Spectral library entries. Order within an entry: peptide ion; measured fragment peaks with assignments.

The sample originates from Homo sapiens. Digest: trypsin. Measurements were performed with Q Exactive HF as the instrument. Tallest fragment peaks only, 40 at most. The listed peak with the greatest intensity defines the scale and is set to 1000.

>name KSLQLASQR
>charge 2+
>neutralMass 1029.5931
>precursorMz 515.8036
m/e,RelativeIntensity,Ion
101.071,32,immonium Q
110.072,52,
115.087,28,
129.092,47,
129.102,1000,
130.087,32,
136.076,40,
147.113,58,
158.092,46,y1-NH3
169.134,30,
171.113,35,
175.119,408,y1
181.097,27,
200.140,56,
216.134,35,b2
228.135,38,
234.144,36,
242.150,84,LQ internal
271.176,93,
274.155,27,
288.203,59,
303.175,30,y2
305.975,61,
388.233,29,
390.212,37,y3
401.215,118,
440.249,31,b4-NH3
461.247,163,y4
498.303,145,
574.331,262,y5
603.341,26,
612.315,30,
685.364,37,y6-NH3
702.389,232,y6
738.333,40,
815.472,208,y7
847.424,32,
884.485,31,y8-H2O
885.498,33,
902.503,502,y8
//
Match confidence: secure, 99%

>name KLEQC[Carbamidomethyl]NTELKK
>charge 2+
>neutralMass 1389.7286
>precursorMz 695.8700
m/e,RelativeIntensity,Ion
103.077,26,
117.279,24,
120.081,32,
129.102,1000,y1-H2O
130.087,84,y1-NH3
147.113,131,y1
158.093,27,
175.119,142,
195.114,27,
197.165,34,
209.340,42,
212.139,25,
216.097,37,
224.175,24,b2-H2O
225.159,26,b2-NH3
242.186,115,b2
257.197,25,y2-H2O
275.207,115,y2
286.151,32,
371.229,30,b3
373.186,31,
381.215,36,
388.291,39,y3
412.498,25,
566.285,29,y9-H2O(2+)
631.827,41,y10(2+)
660.297,27,
677.335,91,
678.324,99,
687.363,37,p-NH3(2+)
892.458,27,y7
1003.460,126,b8
1116.527,101,b9
1149.555,140,y9
1262.636,92,y10
//
Match confidence: secure, 99%

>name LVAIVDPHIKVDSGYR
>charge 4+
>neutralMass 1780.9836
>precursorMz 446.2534
m/e,RelativeIntensity,Ion
110.072,44,immonium H
116.071,38,
120.081,105,
129.102,119,
136.076,185,immonium Y
147.112,36,
157.133,262,AI-CO internal
166.061,35,
175.119,108,y1
185.127,103,AI internal
185.165,892,a2
187.144,108,
208.683,25,
210.025,34,
211.144,42,
213.159,226,b2
215.138,28,
229.154,30,
235.120,159,PH internal
235.142,26,
249.160,99,
272.134,27,
277.153,30,
376.221,27,
385.218,30,
391.212,74,y10(3+)
402.246,219,
412.718,25,y7(2+)
436.747,98,
482.234,98,y4
515.332,206,
537.784,82,y9(2+)
557.346,40,
586.314,235,y10(2+)
634.359,93,
678.393,1000,
696.330,30,y6
777.457,86,
824.432,163,y7
937.504,118,y8
//
Match confidence: secure, 99%